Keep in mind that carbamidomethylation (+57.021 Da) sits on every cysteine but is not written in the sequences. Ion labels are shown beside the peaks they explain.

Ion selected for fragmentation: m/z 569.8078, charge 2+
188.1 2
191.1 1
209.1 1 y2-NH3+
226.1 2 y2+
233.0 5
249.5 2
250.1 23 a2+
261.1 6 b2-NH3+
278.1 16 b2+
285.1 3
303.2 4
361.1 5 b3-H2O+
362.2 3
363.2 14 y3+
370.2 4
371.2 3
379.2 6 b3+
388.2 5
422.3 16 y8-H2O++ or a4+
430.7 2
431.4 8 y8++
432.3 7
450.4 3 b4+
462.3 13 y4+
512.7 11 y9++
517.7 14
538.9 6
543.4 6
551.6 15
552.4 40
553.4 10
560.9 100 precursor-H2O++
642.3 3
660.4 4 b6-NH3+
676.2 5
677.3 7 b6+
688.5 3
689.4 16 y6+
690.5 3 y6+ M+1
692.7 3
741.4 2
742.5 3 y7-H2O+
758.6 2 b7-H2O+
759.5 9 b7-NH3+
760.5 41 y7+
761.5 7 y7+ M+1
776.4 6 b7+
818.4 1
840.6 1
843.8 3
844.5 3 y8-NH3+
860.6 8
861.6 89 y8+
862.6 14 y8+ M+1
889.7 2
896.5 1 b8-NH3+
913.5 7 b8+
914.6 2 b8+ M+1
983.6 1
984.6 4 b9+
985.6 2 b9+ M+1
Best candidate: NYTANLVHAK(+8.01)
Conf.: firm, 99%
Modifications: a heavy SILAC label on K10 | Monoisotopic mass: 1137.6022 Da | Precursor mass error: -1.0 ppm | Explained intensity: 73% | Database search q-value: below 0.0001 | Source protein: 65 kDa membrane protein (NWMN_1872, A6QIG2) | Precursor neutral mass: 1137.601 Da | Residues whose order the peaks leave open: N5-L6

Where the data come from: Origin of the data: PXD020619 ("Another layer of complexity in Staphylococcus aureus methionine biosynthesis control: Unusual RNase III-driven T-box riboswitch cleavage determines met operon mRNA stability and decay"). Organism of origin: Staphylococcus aureus subsp. aureus str. Newman. Conditions of this sample: strain: Newman; material: cells; medium: chemically defined medium without methionine; treatment: methionine addition after methionine deprivation; dose: 10 mM methionine. Digestion enzyme: trypsin. Expect fragment mass errors of up to 0.5 m/z.